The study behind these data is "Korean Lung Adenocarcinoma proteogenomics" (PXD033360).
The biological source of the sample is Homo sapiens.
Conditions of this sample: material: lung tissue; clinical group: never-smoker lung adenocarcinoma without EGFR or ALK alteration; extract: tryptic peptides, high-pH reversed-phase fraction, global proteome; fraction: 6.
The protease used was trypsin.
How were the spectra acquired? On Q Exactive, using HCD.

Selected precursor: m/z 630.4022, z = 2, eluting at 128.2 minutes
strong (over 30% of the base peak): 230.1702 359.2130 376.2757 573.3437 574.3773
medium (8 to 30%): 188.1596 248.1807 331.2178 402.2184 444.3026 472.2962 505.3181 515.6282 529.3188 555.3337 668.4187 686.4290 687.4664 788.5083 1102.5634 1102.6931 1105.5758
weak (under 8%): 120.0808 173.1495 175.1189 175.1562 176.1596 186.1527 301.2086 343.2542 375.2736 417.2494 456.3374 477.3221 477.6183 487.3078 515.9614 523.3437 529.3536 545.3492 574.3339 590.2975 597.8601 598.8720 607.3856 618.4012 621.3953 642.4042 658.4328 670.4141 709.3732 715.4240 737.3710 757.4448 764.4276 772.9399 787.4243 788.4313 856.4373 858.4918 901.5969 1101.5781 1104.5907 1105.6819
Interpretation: (+229.16)-ELTIPTK(+229.16)
Assignment confidence: 0.99
Modifications: a TMT 6/10/11-plex tag on the N-terminus and a TMT 6/10/11-plex tag on K7; Precursor error: -0.3 ppm; Share of listed intensity explained: 67%; Bonds covered: 6 of 6; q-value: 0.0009; Precursor neutral mass: 1258.790 Da; Residues the ladder does not order: none
Annotation: 376.28 (y1) | 477.32 (y2) | 574.38 (y3) | 687.47 (y4) | 788.51 (y5) | 901.60 (y6) | 359.21 (b1) | 472.30 (b2) | 573.34 (b3) | 686.43 (b4) | 555.33 (b3-18) | 668.42 (b4-18) | 331.22 (a1) | 444.30 (a2) | 545.35 (a3) | 658.43 (a4) | 621.40 (precursor-18^2) | 230.17 (intact tag)